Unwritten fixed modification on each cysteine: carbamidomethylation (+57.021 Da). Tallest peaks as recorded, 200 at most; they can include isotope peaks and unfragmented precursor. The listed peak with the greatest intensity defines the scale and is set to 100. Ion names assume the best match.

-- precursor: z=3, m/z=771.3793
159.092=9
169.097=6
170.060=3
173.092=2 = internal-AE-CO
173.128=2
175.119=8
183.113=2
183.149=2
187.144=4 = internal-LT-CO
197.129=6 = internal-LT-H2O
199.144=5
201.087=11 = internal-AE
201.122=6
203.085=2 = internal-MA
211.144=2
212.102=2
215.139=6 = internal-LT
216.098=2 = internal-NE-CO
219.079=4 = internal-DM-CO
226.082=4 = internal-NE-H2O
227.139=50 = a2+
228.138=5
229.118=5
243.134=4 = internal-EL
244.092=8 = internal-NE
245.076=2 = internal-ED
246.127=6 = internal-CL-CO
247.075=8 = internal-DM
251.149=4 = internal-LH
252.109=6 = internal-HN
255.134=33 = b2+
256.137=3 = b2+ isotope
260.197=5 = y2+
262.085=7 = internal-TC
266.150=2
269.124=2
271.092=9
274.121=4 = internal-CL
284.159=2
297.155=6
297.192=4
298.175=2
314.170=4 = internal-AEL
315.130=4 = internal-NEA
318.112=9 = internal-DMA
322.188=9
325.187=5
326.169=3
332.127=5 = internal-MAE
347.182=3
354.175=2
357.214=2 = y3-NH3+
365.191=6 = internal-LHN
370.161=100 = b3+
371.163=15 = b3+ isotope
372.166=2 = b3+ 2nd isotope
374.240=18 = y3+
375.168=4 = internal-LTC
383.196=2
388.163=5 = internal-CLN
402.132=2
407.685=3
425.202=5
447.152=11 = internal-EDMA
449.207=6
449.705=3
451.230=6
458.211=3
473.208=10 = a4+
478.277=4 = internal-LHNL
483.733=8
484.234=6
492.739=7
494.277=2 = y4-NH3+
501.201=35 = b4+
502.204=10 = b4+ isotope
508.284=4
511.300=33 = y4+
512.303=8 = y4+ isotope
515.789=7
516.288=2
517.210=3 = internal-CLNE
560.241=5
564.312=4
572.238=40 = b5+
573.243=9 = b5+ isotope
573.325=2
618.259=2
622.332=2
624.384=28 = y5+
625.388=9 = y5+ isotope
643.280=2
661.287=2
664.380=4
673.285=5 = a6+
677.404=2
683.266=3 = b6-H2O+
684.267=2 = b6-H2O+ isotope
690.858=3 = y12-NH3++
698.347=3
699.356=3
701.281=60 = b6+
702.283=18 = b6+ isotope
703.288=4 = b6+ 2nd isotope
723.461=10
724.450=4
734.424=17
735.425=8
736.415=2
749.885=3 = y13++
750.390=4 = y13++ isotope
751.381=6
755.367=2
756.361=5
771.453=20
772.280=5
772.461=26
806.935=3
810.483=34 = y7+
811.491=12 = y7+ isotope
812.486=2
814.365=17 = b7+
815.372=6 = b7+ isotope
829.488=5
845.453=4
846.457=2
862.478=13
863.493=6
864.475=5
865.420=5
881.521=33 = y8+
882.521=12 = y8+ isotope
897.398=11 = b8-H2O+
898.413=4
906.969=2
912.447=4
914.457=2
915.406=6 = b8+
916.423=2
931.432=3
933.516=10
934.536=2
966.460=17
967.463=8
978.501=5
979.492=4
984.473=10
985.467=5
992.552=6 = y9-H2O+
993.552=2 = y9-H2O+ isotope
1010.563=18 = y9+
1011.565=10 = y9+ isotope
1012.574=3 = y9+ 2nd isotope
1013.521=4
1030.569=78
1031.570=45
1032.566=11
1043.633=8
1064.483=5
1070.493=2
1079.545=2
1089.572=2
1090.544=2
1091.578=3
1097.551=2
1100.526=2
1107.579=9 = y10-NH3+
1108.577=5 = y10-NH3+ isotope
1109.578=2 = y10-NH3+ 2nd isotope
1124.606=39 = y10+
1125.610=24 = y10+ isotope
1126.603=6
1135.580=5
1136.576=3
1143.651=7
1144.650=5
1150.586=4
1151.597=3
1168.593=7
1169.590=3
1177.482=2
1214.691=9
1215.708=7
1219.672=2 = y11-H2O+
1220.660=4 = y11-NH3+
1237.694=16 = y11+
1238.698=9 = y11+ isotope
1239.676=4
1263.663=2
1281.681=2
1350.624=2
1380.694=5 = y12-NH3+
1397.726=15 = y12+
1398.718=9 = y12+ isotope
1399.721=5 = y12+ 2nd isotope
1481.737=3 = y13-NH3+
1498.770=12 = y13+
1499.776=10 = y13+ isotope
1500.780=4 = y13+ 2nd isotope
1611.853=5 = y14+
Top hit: [Delta:H(2)C(2)]-VEDMAELTCLNEASVLHNLK [high]
Modifications: an acetaldehyde adduct on the N-terminus
Theoretical neutral mass: 2311.1188 Da
Precursor error: -1.2 ppm
Share of listed intensity explained: 60%
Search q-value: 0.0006
Order not fixed by the main ion series: V1-E2, S14-V15, L19-K20

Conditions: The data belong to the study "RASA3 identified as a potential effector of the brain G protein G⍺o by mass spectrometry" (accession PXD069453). This one is from Mus musculus. Sample details: material: whole brain lysate immunoprecipitate; treatment: anti-Gαo IP, GTPγS; dose: 100 µM nucleotide; extract: gel plug in-gel tryptic digest. Digestion protease: trypsin. Measurements were performed with Q Exactive Plus as the instrument.